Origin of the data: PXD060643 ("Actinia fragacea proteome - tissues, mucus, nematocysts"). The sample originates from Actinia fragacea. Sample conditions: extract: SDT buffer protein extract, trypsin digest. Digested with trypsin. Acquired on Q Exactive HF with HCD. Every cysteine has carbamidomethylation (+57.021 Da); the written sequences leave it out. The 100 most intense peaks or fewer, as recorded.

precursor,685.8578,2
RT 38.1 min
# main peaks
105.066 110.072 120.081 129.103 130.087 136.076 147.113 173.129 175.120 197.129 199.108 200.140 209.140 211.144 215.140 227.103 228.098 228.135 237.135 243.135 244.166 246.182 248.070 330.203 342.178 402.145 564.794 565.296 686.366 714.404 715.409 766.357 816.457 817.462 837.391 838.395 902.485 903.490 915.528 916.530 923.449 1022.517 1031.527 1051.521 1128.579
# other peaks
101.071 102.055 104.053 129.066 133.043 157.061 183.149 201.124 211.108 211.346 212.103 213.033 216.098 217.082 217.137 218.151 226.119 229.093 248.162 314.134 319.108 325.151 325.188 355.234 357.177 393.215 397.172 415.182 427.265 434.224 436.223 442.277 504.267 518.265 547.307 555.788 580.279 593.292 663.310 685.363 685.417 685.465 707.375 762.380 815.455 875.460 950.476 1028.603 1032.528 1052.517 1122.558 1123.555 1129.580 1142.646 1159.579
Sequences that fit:
- EIPESTPIEEVK - 0.99
Modifications: none
Mass error: +2.5 ppm
Bonds covered: 8 of 11
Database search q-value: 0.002
Observed mass: 1369.701 Da
Stretches of unproven order: E1-I2, P7-I8
Fragment ions: 102.055 is a1, 129.103 is y1-H2O, 130.087 is y1-NH3, 147.113 is y1, 215.140 is a2, 243.135 is b2, 246.182 is y2, 314.134 is int PES, 415.182 is int PEST, 504.267 is y4, 555.788 is y10-H2O++, 564.794 is y10++, 565.296 is y10++ isotope, 714.404 is y6, 715.409 is y6 isotope, 815.455 is y7, 902.485 is y8, 903.490 is y8 isotope, 1031.527 is y9, 1032.528 is y9 isotope, 1128.579 is y10, 1129.580 is y10 isotope